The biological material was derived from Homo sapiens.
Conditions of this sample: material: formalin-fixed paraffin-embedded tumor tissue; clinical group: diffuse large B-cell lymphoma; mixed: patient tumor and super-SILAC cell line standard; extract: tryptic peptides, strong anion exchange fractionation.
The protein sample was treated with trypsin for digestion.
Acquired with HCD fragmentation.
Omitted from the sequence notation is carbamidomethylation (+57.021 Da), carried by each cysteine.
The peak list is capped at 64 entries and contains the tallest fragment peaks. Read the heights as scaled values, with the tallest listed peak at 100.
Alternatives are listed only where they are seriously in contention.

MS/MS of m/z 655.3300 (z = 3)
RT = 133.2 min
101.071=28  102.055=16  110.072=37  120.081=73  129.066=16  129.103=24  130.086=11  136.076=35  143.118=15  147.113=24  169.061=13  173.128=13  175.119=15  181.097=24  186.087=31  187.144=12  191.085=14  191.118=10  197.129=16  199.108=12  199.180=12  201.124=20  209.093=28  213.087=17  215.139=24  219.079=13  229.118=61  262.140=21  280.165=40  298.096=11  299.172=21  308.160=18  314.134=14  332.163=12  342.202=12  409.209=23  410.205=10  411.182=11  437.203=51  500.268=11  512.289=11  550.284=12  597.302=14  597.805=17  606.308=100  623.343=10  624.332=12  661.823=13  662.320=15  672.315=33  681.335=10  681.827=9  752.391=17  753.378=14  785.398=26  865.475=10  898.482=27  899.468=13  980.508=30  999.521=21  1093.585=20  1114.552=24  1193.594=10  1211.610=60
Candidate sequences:
#1 EPVELGQPN[+0.9840]TLICHIDK	almost certain, 99%
Mods: deamidation on N9 | Calculated mass: 1962.9721 Da | Mass error: -2.0 ppm | Matched intensity: 67% | Bond coverage: 9 of 16 | Protein: HLA class II histocompatibility antigen, DP alpha 1 chain (HLA-DPA1, P20036) | Organism: Homo sapiens | Neutral mass: 1962.968 Da | Order not fixed by the main ion series: E1-Q7, H14-I15
Peak assignments:
- 606.308: y10^2+
- 229.118: internal VE
- 1211.610: y10
- 437.203: b4-18
- 110.072: immonium H
- 672.315: y5
- 186.087: internal GQ
- 101.071: immonium Q
- 209.093: b2-18
- 898.482: y7
- 785.398: y6
- 215.139: internal TL
- 1114.552: y9
- 147.113: y1
- 129.103: y1-18
- 999.521: y8
- 262.140: y2
- 299.172: internal LGQ
- 201.124: internal VE-28
- 308.160: b3-18
- 597.805: y10-18^2+ 13C
- 213.087: internal PN[+0.9840]
- 197.129: internal PV
- 102.055: a1
- 662.320: y11-17^2+ 13C
- 597.302: y10-18^2+
- 314.134: internal PN[+0.9840]T
- 753.378: b7
- 661.823: y11-17^2+
- 342.202: internal VEL
- 550.284: b5-18
- 187.144: internal TL-28
- 199.108: a2
- 624.332: internal PVELGQ
- 130.086: y1-17
- 298.096: internal CH
- 500.268: y8^2+
- 512.289: y4
- 411.182: internal ICH
- 1193.594: y10-18